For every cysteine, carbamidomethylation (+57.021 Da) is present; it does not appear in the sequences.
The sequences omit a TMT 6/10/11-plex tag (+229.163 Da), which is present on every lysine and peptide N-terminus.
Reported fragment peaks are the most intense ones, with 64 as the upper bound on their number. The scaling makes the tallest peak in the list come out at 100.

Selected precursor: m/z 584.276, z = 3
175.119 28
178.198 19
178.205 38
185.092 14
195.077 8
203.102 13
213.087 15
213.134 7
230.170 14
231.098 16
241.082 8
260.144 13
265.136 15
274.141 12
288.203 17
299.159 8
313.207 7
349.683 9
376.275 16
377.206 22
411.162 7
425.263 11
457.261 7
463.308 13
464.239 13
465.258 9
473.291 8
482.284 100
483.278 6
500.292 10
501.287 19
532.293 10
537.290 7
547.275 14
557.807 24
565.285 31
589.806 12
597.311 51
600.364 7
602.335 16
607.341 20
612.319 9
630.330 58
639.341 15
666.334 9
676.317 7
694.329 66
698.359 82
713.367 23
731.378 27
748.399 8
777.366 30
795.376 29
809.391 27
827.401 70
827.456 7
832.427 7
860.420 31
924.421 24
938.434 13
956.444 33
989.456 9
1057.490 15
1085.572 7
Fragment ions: y1 +R = 175.12, y2 +L = 288.20, y3 +H = 425.26, y3^2 = 213.13, y4 +G = 482.28, y5 +D = 597.31, y5^2 = 299.16, y6 +T = 698.36, y6^2 = 349.68, y7 +E = 827.40, y8 +E = 956.44, y9 +T = 1057.49, b1 +M[Oxidation] = 377.21, b2 +S = 464.24, b3 +T = 565.29, b4 +E = 694.33, b5 +T = 795.38, b6 +E = 924.42, y4-NH3 = 465.26, y7-H2O = 809.39, y8-H2O = 938.43, b3-CH4SO = 501.29, b3-H2O = 547.28, b4-CH4SO = 630.33, b4-H2O = 676.32, b5-CH4SO = 731.38, b5-H2O = 777.37, b6-CH4SO = 860.42, b7-CH4SO = 989.46, a3 = 537.29, a4 = 666.33, internal-TE-CO = 203.10, internal-TE-H2O = 213.09, internal-TE = 231.10, internal-TDGH = 411.16, intact tag = 230.17
Putative peptide: M[Oxidation]STETEETDGHLR
Confidence in the match: 0.99
Formula: C67[13C]4H116N19[15N]O29S
Calculated monoisotopic mass: 1749.8042 Da
Explained intensity: 72%
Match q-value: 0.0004
Protein's organism: Mus musculus
Precursor neutral mass: 1749.806 Da
Order taken from the database: none

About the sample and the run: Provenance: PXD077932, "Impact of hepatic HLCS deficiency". Origin (species): Mus musculus. Sample conditions: run type: fraction series; material: liver; genotype: Hlcs floxed; time: 24 h fasted; tmt mix: eGFP-injected control and iCre-injected Hlcs liver knockout; fraction: 21. Protease: trypsin. Recorded with HCD fragmentation (instrument: Orbitrap Fusion Lumos).